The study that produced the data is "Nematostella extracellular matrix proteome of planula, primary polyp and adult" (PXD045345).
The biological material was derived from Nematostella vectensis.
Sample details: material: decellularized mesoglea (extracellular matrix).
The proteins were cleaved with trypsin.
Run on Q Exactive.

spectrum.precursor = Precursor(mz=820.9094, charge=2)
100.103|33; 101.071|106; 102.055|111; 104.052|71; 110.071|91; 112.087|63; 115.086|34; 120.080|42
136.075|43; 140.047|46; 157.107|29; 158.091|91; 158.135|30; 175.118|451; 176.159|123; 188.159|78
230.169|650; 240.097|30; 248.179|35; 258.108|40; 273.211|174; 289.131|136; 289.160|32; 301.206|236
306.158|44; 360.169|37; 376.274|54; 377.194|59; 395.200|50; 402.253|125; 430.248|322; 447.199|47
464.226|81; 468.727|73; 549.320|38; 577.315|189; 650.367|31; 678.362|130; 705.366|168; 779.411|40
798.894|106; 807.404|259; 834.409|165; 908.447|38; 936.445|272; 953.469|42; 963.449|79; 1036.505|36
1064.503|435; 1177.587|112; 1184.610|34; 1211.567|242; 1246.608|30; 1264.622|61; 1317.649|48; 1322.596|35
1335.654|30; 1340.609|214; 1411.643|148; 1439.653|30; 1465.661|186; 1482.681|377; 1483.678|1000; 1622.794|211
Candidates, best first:
#1 [+229.1629]-AEFTEEQISAMR 0.99
Elemental formula: C67[13C]4H114N17[15N]O24S
Calculated monoisotopic mass: 1639.8079 Da
Mass error: -2.2 ppm
Explained intensity: 66%
Cleavages seen: 11 of 11
Protein: Calponin-homology (CH) domain-containing protein (NEMVEDRAFT_v1g136666, A7SXE6)
Taxon: Nematostella vectensis
Order taken from the database: none
Peak annotations: 101.071 -> imm Q | 102.055 -> imm E | 104.052 -> imm M | 112.087 -> imm R-NH3 | 120.080 -> imm F | 157.107 -> y1-H2O | 158.091 -> y1-NH3 | 175.118 -> y1 | 230.169 -> intact tag | 240.097 -> int(EQ-H2O) | 258.108 -> int(EQ) | 273.211 -> a1 | 289.131 -> y2-NH3 | 301.206 -> b1 | 306.158 -> y2 | 360.169 -> y3-NH3 | 377.194 -> y3 | 402.253 -> a2 | 430.248 -> b2 | 447.199 -> y4-NH3 | 464.226 -> y4 | 549.320 -> a3 | 577.315 -> b3 | 650.367 -> a4 | 678.362 -> b4 | 705.366 -> y6 | 779.411 -> a5 | 807.404 -> b5 | 834.409 -> y7 | 908.447 -> a6 | 936.445 -> b6 | 963.449 -> y8 | 1036.505 -> a7 | 1064.503 -> b7 | 1177.587 -> b8 | 1211.567 -> y10 | 1246.608 -> b9-H2O | 1264.622 -> b9 | 1317.649 -> b10-H2O | 1322.596 -> y11-H2O | 1335.654 -> b10 | 1340.609 -> y11